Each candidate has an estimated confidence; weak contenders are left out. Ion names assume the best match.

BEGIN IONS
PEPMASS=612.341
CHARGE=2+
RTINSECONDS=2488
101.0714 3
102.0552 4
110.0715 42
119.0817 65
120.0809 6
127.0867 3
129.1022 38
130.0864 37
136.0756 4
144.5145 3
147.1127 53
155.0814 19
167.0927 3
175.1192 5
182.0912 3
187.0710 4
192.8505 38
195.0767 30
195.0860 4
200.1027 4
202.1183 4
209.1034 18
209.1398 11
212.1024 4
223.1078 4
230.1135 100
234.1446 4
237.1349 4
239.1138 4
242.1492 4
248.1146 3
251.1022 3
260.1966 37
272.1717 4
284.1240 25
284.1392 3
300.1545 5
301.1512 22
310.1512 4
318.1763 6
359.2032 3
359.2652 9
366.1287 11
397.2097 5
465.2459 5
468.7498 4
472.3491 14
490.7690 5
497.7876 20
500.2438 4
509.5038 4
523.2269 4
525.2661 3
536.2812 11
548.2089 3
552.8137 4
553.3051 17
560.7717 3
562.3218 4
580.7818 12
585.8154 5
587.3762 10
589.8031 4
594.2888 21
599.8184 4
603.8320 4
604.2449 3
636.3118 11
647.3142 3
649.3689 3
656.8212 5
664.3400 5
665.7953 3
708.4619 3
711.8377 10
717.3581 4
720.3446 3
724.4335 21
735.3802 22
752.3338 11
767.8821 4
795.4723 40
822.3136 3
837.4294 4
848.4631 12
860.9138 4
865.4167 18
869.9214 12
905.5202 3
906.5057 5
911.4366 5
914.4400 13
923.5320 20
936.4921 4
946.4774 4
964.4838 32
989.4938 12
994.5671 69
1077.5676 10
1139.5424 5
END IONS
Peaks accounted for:
m/z 101.0714: immonium Q
m/z 110.0715: immonium H
m/z 129.1022: y1-18
m/z 130.0864: y1-17
m/z 147.1127: y1
m/z 200.1027: int QA
m/z 202.1183: a2
m/z 209.1034: int AH
m/z 212.1024: b2-18
m/z 230.1135: b2
m/z 260.1966: y2
m/z 284.1240: b3-17
m/z 301.1512: b3
m/z 310.1512: b6-18^2+
m/z 359.2652: y3
m/z 465.2459: int HDLV
m/z 472.3491: y4
m/z 497.7876: y9^2+
m/z 500.2438: b5
m/z 552.8137: y10-18^2+
m/z 553.3051: y10-17^2+
m/z 587.3762: y5
m/z 603.8320: precursor-17^2+
m/z 724.4335: y6
m/z 752.3338: b7
m/z 795.4723: y7
m/z 865.4167: b8
m/z 905.5202: y8-18
m/z 906.5057: y8-17
m/z 923.5320: y8
m/z 936.4921: a9
m/z 946.4774: b9-18
m/z 964.4838: b9
m/z 994.5671: y9
m/z 1077.5676: b10
Proposed sequence: TQAQAHDLVIK, 99%
Monoisotopic mass: 1222.6670 Da | Bond coverage: 9 of 10 | Precursor neutral mass: 1222.667 Da | Order taken from the database: T1-Q2

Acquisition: Derived from Homo sapiens. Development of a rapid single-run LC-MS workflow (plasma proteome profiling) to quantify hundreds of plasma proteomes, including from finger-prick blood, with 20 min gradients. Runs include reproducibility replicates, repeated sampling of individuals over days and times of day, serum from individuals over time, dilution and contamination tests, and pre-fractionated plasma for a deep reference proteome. Sample conditions: extract: depleted plasma, basic reversed-phase peptide fraction; fraction: 4. Spectra were acquired by HCD fragmentation.